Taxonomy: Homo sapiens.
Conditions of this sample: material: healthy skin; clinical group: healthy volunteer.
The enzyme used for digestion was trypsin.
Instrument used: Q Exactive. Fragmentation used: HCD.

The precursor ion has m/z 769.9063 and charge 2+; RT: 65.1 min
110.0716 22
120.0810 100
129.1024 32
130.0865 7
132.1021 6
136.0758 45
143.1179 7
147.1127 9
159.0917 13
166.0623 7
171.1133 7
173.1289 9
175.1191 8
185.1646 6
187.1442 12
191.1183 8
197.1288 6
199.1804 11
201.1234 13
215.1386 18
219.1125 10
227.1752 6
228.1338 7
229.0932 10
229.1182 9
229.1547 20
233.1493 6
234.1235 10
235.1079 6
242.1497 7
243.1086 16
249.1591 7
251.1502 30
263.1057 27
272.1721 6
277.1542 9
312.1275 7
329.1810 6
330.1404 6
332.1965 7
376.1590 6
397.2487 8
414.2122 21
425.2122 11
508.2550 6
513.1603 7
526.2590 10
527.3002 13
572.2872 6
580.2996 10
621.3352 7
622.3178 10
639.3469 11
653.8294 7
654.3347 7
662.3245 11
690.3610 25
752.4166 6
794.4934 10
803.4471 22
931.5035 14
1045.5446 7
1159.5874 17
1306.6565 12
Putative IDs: {"IHYLYLQNNFIT": "near certain, 99%"}
Precursor mass error: +3.3 ppm
Matched intensity: 52%
Cleavages seen: 9 of 11
Organism: Homo sapiens
Termini: one end was not made by the enzyme
Residues whose order the peaks leave open: I1-H2, I11-T12
Ions assigned: immonium H = 110.0716, immonium F = 120.0810, immonium Y = 136.0758, y2-H2O = 215.1386, internal-NN = 229.0932, y2 = 233.1493, internal-LQ = 242.1497, internal-QN = 243.1086, internal-YL-CO = 249.1591, b2 = 251.1502, internal-YL = 277.1542, internal-NNF = 376.1590, b3 = 414.2122, b4 = 527.3002, b9++ = 580.2996, b10++ = 653.8294, b10++ 13C = 654.3347, b5 = 690.3610, b6 = 803.4471, b7 = 931.5035, b8 = 1045.5446, b9 = 1159.5874, b10 = 1306.6565